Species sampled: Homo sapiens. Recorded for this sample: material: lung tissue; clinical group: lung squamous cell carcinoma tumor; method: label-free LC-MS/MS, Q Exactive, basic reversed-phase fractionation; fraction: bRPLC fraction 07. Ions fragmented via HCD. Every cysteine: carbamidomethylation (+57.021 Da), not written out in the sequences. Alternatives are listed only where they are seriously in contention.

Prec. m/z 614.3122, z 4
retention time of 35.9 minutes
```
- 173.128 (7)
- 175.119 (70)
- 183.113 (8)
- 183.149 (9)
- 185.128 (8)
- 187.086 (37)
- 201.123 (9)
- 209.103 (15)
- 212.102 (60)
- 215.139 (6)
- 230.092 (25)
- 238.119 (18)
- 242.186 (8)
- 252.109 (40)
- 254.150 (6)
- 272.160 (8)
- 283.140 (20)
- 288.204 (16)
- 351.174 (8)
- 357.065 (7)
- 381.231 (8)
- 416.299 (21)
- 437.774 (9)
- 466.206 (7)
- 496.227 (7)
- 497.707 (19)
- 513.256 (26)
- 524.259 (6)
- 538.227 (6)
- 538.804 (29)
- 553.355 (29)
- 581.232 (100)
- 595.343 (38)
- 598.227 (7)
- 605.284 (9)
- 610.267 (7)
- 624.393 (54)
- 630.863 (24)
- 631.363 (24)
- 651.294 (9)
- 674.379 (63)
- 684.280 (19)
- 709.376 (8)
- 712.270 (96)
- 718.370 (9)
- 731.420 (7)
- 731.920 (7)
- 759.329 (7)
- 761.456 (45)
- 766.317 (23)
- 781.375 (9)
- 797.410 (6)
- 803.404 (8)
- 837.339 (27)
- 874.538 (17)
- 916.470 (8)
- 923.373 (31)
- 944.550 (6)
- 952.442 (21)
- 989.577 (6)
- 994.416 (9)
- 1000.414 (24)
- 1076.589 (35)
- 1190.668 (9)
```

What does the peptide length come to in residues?
It contains 22 residues.

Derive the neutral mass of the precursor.
By the relation M = (m/z − 1.00728) × 4, M is 2453.220 Da.

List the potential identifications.
(carb)-AHVDDMPNALSALSDLHAHKLR
Estimated probability: 99%

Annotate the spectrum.
173.128,LS-CO internal
175.119,y1
183.113,LS-H2O internal
185.128,AL internal
201.123,LS internal
209.103,HA internal
212.102,PN internal
242.186,KL internal
252.109,b2
254.150,ALS-H2O internal
272.160,ALS internal
283.140,PNA internal
288.204,y2
351.174,b3
381.231,y6++
416.299,y3
437.774,y7++
466.206,b4
497.707,b9++
538.804,y9++
553.355,y4
581.232,b5
595.343,y10++
624.393,y5
630.863,y11++
631.363,y11++ iso1
674.379,y12++
684.280,a6
712.270,b6
761.456,y6
874.538,y7
923.373,b8
989.577,y8
994.416,b9
1076.589,y9

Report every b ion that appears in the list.
b2, b3, b4, b5, b6, b8 and b9.

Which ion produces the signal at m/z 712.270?
m/z 712.270 = b6; the first 6 residues (AHVDDM), charge 1+.